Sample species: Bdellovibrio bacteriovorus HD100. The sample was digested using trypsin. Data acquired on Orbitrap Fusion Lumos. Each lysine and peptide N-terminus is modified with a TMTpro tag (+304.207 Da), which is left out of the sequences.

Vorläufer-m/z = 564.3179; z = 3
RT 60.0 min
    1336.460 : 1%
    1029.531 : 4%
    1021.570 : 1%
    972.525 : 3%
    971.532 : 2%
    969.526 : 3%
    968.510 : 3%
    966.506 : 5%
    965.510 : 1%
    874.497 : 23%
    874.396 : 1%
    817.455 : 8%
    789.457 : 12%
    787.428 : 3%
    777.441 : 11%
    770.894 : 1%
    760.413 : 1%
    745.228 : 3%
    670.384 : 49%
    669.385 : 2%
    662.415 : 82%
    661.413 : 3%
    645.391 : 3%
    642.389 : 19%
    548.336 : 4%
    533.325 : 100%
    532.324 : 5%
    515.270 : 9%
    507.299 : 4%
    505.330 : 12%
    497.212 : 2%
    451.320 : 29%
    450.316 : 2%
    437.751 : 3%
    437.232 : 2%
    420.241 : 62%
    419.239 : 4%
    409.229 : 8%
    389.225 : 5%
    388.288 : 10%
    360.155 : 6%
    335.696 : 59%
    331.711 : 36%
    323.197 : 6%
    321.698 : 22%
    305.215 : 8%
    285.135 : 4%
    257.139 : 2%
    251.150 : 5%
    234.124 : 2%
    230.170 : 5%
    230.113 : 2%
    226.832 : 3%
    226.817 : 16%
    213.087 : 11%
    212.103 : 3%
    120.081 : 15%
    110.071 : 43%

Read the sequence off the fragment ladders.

Precursor m/z = 564.3179, charge = 3+, neutral mass = 1689.932 Da.

With water plus a proton (19.018) as the starting point, the y ladder from the C-terminus reads:
y1 451.320: +432.302 = K(+304.21)
y3 662.415: +211.095 = possibly N + P
y4 777.441: +115.026 = D
y5 874.497: +97.056 = P
y6 1021.570: +147.073 = F
Interval from the last y ion to the full peptide (MH+): 669.37 = an open gap

b ions in order from the N-terminus, measured from a proton (1.007):
b1 420.241: +419.234 = D with the terminal +304.21
b2 533.325: +113.084 = L/I
b3 670.384: +137.059 = H
b4 817.455: +147.071 = F
b6 1029.531: +212.076 = possibly D + P
Gap from the last b ion to MH+ - H2O: 643.40 = an open gap

Partial sequence: DLHFPD<gap 211.095>K. Each L may be isoleucine.

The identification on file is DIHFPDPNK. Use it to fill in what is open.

PN weighs 211.096, for the gap of 211.095.
Total: 1689.934 Da calculated, 1689.932 Da from the precursor.

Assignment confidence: 99%
Labelled peaks: imm. H 110.071; imm. F 120.081; internal PN 212.103; internal PD 213.087; internal IH 251.150; internal HF-CO 257.139; internal HF 285.135; cleaved tag 305.215; y3-NH3++ 323.197; y3++ 331.711; b3++ 335.696; internal FPD 360.155; y4++ 389.225; b4++ 409.229; b1 420.241; y5++ 437.751; y1 451.320; internal HFPD 497.212; a2 505.330; b6++ 515.270; b2 533.325; y2-NH3 548.336; a3 642.389; y3-NH3 645.391; y3 662.415; b3 670.384; y4-NH3 760.413; y4 777.441; a4 789.457; b4 817.455; y5 874.497; y6 1021.570; b6 1029.531